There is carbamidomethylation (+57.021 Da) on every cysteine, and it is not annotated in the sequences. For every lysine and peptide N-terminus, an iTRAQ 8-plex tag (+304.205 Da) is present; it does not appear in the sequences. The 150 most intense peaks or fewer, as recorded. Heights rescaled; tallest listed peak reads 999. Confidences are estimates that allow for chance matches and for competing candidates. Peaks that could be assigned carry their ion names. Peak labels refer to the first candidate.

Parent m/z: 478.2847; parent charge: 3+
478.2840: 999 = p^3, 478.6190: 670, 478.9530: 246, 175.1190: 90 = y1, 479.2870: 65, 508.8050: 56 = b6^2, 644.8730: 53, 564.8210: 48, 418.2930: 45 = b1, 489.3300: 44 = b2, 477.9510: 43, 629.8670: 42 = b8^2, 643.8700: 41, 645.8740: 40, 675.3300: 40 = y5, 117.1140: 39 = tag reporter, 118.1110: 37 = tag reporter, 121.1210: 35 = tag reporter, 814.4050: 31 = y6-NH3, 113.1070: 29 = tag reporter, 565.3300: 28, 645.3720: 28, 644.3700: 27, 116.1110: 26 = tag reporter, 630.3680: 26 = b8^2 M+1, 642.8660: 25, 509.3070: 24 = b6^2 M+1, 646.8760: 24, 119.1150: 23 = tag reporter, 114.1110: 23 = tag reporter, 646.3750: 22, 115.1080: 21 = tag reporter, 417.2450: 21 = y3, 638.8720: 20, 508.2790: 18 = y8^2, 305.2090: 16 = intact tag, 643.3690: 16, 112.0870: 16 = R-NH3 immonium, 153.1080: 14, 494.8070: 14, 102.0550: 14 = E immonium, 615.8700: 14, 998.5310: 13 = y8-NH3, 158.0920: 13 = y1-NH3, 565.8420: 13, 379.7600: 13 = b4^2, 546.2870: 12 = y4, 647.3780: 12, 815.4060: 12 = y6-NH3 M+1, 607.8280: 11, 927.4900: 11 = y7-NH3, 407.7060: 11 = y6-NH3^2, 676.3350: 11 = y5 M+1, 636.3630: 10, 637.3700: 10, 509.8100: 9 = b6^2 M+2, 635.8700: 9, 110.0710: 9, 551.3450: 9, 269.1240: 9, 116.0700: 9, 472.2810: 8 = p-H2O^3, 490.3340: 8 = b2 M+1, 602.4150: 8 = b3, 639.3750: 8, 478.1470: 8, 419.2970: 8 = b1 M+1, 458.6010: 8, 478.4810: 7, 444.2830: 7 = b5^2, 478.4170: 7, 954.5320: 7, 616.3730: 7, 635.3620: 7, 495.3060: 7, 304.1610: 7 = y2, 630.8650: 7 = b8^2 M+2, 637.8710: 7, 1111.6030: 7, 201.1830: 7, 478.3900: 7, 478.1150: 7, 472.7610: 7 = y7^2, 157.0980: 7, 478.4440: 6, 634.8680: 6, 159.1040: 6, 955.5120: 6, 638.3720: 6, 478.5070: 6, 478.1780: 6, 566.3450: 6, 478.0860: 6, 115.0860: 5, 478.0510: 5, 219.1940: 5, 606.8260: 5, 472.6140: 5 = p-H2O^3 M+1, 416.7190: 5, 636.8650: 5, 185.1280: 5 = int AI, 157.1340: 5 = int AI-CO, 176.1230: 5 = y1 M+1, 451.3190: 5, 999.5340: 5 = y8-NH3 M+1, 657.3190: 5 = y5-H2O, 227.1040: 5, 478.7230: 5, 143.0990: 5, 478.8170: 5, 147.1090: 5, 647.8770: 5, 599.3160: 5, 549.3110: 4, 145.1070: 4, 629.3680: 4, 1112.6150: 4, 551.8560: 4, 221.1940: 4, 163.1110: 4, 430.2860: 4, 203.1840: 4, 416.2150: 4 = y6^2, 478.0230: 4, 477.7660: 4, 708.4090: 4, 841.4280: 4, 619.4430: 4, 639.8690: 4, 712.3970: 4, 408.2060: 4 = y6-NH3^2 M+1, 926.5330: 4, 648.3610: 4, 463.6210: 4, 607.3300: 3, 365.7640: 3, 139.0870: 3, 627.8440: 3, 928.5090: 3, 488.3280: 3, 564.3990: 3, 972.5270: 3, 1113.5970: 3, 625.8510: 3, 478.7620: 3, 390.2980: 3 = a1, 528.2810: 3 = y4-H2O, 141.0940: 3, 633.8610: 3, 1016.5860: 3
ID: IAIREEIER
Reliability: 0.99
Modified residues: only the fixed ones
Monoisotopic mass: 1431.8352 Da
Bond coverage: 8 of 8
From protein: Cell division cycle protein 48 (hCdc48, B5Y3R0)
Species: Phaeodactylum tricornutum
Neutral mass: 1431.832 Da
Residues the ladder does not order: none

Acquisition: Material from Phaeodactylum tricornutum was analysed. Experimental condition: material: cells. Proteolysis was carried out with trypsin. Instrument: LTQ Orbitrap Velos.